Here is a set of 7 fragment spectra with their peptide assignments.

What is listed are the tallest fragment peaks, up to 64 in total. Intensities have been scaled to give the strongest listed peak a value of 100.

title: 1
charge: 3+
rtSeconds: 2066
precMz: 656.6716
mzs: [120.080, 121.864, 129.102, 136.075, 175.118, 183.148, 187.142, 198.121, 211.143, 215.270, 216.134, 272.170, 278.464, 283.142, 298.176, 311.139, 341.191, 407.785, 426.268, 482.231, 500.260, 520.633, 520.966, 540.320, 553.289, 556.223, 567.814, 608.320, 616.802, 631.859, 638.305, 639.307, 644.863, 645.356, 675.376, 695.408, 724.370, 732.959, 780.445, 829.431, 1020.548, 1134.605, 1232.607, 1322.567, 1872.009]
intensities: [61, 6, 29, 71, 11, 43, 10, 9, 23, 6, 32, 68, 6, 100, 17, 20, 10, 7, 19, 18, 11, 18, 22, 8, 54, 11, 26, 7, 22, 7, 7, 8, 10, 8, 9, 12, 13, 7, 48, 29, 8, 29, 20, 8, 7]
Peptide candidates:
1) FYPISKPTAPLDAKS[Phospho]PR 99%
Monoisotopic mass: 1966.9918 Da
Bond coverage: 7 of 16
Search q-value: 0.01
Fragment annotation: {"a_2": 283.142, "immonium Y": 136.075, "y_2": 272.170, "immonium F": 120.080, "y_15+++": 553.289, "y_15-H3PO4++": 780.445, "PI-CO internal": 183.148, "SK internal": 216.134, "y_15++": 829.431, "y_11-H3PO4": 1134.605, "y_11-H3PO4++": 567.814, "PI internal": 211.143, "y_11++": 616.802, "b_2": 311.139, "y_11": 1232.607, "PISK internal": 426.268, "y_8++": 482.231, "PIS internal": 298.176, "y_13++": 724.370, "y_1": 175.118, "y_3-H3PO4": 341.191, "y_13-H3PO4++": 675.376, "SK-H2O internal": 198.121, "y_5-H3PO4": 540.320, "y_5": 638.305, "y_12-H3PO4++": 631.859}

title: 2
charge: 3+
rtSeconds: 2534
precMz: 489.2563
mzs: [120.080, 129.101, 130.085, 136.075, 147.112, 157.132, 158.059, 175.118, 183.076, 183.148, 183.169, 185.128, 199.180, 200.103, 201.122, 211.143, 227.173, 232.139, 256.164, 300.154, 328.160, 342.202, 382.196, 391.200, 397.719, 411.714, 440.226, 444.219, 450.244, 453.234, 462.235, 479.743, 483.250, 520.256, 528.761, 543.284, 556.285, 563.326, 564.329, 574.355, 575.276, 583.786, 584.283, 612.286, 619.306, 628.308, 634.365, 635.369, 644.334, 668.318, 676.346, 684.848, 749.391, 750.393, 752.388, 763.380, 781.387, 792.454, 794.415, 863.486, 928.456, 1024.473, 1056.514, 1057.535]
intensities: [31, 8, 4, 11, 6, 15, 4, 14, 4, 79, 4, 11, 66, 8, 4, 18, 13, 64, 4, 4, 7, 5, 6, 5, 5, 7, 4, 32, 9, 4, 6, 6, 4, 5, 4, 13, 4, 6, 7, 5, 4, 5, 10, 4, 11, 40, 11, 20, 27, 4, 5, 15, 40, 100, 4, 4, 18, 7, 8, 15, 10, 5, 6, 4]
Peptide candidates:
1) PIAQQFHTVPDGR 99%
Monoisotopic mass: 1464.7474 Da
Bond coverage: 10 of 12
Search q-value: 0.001
Fragment annotation: {"a_2": 183.148, "y_2": 232.139, "y_11++": 628.308, "y_4": 444.219, "immonium F": 120.080, "y_6": 644.334, "b_2": 211.143, "y_7": 781.387, "IA-CO internal": 157.132, "y_12++": 684.848, "y_1": 175.118, "y_5": 543.284, "IA internal": 185.128, "y_11-H2O++": 619.306, "y_8": 928.456, "y_10-NH3++": 584.283, "AQ internal": 200.103, "b_7++": 411.714, "AQQ internal": 328.160, "b_8++": 462.235, "y_7-H2O++": 382.196, "y_9": 1056.514, "y_12-NH3++": 676.346, "y_10-H2O++": 583.786, "y_7++": 391.200, "TV internal": 201.122, "precursor-H2O+++": 483.250, "y_7-H2O": 763.380, "y_9++": 528.761, "b_8-H2O++": 453.234}

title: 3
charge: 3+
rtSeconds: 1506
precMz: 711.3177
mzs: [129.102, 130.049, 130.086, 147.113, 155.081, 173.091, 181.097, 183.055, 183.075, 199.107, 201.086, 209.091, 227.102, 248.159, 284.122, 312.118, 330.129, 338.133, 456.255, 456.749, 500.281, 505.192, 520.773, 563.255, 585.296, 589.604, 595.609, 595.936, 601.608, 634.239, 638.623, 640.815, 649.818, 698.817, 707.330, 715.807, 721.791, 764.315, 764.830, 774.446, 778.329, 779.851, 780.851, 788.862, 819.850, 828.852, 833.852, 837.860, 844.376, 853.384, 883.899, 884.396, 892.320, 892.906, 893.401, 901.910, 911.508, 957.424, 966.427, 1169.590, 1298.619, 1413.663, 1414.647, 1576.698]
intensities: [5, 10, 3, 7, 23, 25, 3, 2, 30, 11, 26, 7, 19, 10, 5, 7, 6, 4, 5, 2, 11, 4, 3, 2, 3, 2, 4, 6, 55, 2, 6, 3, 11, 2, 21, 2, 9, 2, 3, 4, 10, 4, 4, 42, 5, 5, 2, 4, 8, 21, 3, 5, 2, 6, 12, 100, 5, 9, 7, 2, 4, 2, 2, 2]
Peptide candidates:
1) EAEPEYDEEEHREQITK 99%
Monoisotopic mass: 2130.9342 Da
Bond coverage: 12 of 16
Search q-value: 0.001
Fragment annotation: {"y_14++": 901.910, "y_14+++": 601.608, "y_12++": 788.862, "b_2-H2O": 183.075, "b_2": 201.086, "a_2": 173.091, "y_13++": 853.384, "y_11++": 707.330, "EP internal": 227.102, "y_14-NH3++": 893.401, "y_10++": 649.818, "EP-CO internal": 199.107, "y_2": 248.159, "y_15-H2O++": 957.424, "y_13-H2O++": 844.376, "b_3-H2O": 312.118, "y_15++": 966.427, "y_1": 147.113, "EP-H2O internal": 209.091, "y_14-H2O++": 892.906, "b_3": 330.129, "y_7": 911.508, "y_1-H2O": 129.102, "y_7++": 456.255, "y_10": 1298.619, "PEYD internal": 505.192, "y_6": 774.446, "y_12-H2O++": 779.851, "y_9++": 585.296, "y_8++": 520.773, "y_10-H2O++": 640.815, "y_1-NH3": 130.086, "y_11": 1413.663, "y_11-NH3++": 698.817, "y_12": 1576.698, "y_9": 1169.590}

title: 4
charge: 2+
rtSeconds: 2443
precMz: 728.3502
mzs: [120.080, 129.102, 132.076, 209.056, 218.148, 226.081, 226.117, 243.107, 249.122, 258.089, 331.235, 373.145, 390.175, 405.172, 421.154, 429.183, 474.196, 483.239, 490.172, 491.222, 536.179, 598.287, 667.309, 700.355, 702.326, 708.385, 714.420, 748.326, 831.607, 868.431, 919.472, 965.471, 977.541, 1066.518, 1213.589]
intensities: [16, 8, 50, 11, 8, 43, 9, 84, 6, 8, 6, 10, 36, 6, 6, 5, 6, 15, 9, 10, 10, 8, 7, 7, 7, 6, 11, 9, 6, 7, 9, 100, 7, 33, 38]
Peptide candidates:
1) NQFTPC[Carbamidomethyl]YS[Formyl]VLAK 85%
Monoisotopic mass: 1454.6864 Da
Bond coverage: 6 of 11
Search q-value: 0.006
Fragment annotation: {"y_8": 965.471, "b_2": 243.107, "b_2-NH3": 226.081, "y_10": 1213.589, "b_3": 390.175, "y_9": 1066.518, "immonium F": 120.080, "y_8++": 483.239, "b_4": 491.222, "b_3-NH3": 373.145, "PC[Carbamidomethyl]YS[Formyl] internal": 536.179, "PC[Carbamidomethyl]YS[Formyl]VL internal": 748.326, "y_1-H2O": 129.102, "y_2": 218.148, "y_10-H2O++": 598.287, "PC[Carbamidomethyl] internal": 258.089, "PC[Carbamidomethyl]Y internal": 421.154, "FT internal": 249.122, "b_4-NH3": 474.196, "y_6": 708.385, "y_3": 331.235}

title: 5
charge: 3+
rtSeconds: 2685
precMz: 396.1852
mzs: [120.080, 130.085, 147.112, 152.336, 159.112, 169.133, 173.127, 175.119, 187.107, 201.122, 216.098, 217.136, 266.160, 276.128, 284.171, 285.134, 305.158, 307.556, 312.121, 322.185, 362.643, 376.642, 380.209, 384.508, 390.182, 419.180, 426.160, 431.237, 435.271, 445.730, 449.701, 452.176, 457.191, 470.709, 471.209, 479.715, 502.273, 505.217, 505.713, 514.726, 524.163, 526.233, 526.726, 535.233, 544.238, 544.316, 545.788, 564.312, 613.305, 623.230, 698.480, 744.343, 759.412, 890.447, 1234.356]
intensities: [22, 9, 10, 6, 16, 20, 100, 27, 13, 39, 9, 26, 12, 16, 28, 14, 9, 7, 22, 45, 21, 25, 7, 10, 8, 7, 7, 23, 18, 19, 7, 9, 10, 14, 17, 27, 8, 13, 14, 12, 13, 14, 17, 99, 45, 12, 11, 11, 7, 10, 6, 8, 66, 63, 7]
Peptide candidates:
1) VEQLDEIFR, carrying a calcium ion in place of two protons (+37.947 Da) at an undetermined site 90%
Fragment annotation: {"y_8-H2O++": 535.233, "y_8++": 544.238, "y_2": 322.185, "a_2": 201.122, "y_1": 175.119, "y_7++": 479.715, "immonium F": 120.080, "y_3": 435.271, "y_7-NH3++": 471.209, "y_7-H2O++": 470.709, "EQLD[Cation:Ca] internal": 524.163, "y_4": 564.312, "b_5": 623.230, "y_2-NH3": 305.158, "precursor-H2O+++": 390.182}

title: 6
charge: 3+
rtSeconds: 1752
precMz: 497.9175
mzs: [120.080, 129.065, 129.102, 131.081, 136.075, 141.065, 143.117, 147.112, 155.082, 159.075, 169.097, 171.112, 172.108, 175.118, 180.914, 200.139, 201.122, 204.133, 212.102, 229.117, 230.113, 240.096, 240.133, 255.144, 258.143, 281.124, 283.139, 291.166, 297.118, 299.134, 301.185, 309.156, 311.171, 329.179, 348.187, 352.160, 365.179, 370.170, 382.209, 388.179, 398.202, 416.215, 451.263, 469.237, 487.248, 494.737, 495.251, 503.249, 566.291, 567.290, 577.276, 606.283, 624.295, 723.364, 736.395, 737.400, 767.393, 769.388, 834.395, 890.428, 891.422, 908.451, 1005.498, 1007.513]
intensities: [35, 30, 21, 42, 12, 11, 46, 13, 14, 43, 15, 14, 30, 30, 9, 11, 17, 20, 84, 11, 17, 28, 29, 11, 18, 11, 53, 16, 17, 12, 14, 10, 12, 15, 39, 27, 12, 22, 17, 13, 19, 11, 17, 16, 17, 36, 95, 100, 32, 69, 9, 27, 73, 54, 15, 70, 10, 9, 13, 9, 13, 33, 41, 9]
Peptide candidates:
1) ASAVSAPGQVEFGSGK 99%
Monoisotopic mass: 1490.7365 Da
Bond coverage: 13 of 15
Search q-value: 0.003
Fragment annotation: {"y_10++": 503.249, "y_5": 495.251, "b_3-H2O": 212.102, "y_6": 624.295, "y_7": 723.364, "PGQ internal": 283.139, "AV-CO internal": 143.117, "b_2": 159.075, "a_2": 131.081, "y_10": 1005.498, "y_4": 348.187, "y_10-NH3++": 494.737, "immonium F": 120.080, "y_9": 908.451, "b_7-H2O": 566.291, "SAV-H2O internal": 240.133, "y_6-H2O": 606.283, "y_1-H2O": 129.102, "y_2": 204.133, "b_5-H2O": 398.202, "SAV internal": 258.143, "b_3": 230.113, "b_6": 487.248, "VE-CO internal": 201.122, "PGQV internal": 382.209, "y_3": 291.166, "b_6-H2O": 469.237, "b_4": 329.179, "AP internal": 169.097, "a_4": 301.185, "AV internal": 171.112, "PG internal": 155.082, "y_1": 147.112, "y_8-NH3": 834.395, "y_9-NH3": 891.422, "b_4-H2O": 311.171, "VE internal": 229.117, "b_5": 416.215, "b_2-H2O": 141.065, "b_9": 769.388, "y_9-H2O": 890.428}

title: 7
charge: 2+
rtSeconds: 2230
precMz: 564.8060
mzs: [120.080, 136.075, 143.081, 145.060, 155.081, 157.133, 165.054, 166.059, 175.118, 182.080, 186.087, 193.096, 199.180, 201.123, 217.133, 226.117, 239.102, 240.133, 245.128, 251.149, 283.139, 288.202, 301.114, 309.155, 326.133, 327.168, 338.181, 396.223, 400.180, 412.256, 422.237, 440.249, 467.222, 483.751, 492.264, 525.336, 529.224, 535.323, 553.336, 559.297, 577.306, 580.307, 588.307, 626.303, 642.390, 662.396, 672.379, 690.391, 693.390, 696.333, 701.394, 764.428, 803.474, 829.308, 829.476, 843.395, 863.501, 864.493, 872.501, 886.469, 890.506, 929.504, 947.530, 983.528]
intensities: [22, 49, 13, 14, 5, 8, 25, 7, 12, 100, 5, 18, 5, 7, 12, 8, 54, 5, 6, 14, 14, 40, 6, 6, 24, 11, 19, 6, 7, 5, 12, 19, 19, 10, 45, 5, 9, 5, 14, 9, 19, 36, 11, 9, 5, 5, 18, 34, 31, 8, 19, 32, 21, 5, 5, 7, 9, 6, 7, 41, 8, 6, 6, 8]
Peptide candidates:
1) IHPQTIISGY 99%
Monoisotopic mass: 1127.5975 Da
Bond coverage: 6 of 9
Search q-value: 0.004
Fragment annotation: {"y_1": 182.080, "y_2": 239.102, "immonium Y": 136.075, "b_6": 690.391, "y_3": 326.133, "b_7": 803.474, "b_5": 577.306, "PQTI internal": 440.249, "b_6-H2O": 672.379, "PQTII internal": 553.336, "b_2": 251.149, "b_5-H2O": 559.297, "b_8": 890.506, "b_8-H2O": 872.501, "b_9": 947.530, "a_6": 662.396}

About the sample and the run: Taxonomy: Caenorhabditis elegans. Conditions of this sample: material: embryos; treatment: heat stress (26 °C); extract: GFP-Trap immunoprecipitation. Proteins were subjected to digestion with trypsin. Data were collected with HCD fragmentation on Orbitrap Exploris 480.